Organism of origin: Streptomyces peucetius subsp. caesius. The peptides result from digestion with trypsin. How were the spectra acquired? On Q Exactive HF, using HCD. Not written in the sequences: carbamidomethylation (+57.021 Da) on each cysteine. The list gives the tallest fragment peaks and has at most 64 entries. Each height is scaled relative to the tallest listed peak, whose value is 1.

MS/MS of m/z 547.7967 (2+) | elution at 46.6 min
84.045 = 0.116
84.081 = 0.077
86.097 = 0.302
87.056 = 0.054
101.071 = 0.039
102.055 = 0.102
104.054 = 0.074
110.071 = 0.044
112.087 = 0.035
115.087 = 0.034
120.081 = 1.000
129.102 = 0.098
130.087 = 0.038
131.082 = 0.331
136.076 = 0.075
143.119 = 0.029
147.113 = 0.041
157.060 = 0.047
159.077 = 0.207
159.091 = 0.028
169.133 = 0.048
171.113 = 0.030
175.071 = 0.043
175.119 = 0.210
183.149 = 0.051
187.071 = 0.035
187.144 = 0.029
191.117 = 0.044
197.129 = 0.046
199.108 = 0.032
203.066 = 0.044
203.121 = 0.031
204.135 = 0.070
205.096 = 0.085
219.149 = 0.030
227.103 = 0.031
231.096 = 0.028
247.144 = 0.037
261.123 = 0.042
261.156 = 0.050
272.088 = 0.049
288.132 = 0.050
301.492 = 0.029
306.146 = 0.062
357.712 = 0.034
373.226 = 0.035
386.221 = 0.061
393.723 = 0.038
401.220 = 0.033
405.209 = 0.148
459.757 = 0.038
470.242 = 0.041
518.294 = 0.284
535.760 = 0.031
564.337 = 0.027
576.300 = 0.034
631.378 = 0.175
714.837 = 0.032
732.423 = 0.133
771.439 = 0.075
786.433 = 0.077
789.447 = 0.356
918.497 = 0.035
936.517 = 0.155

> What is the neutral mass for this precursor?
Evaluating 2 × (m/z − 1.00728) gives 1093.579 Da.

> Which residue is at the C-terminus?
R = arginine.

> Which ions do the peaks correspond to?
120.081: immonium F, 789.447: y7, 131.082: a2, 86.097: immonium L/I, 518.294: y4, 175.119: y1, 159.077: b2, 631.378: y5, 936.517: y8, 405.209: y3, 732.423: y6, 84.045: immonium E-18, 102.055: immonium E, 205.096: internal FG, 771.439: y7-18, 306.146: b3, 386.221: y7-18^2+, 288.132: b3-18, 459.757: y8-18^2+, 918.497: y8-18, 112.087: immonium R-17, 357.712: y6-18^2+, 231.096: internal TE

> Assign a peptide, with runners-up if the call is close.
{"SAFGTLLTER": "confident, 99%"}

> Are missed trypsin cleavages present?
No missed cleavages.

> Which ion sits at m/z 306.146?
At m/z 306.146: b3, corresponding to the first 3 residues (SAF), charge 1+.

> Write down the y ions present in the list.
y1, y3, y4, y5, y6, y7 and y8.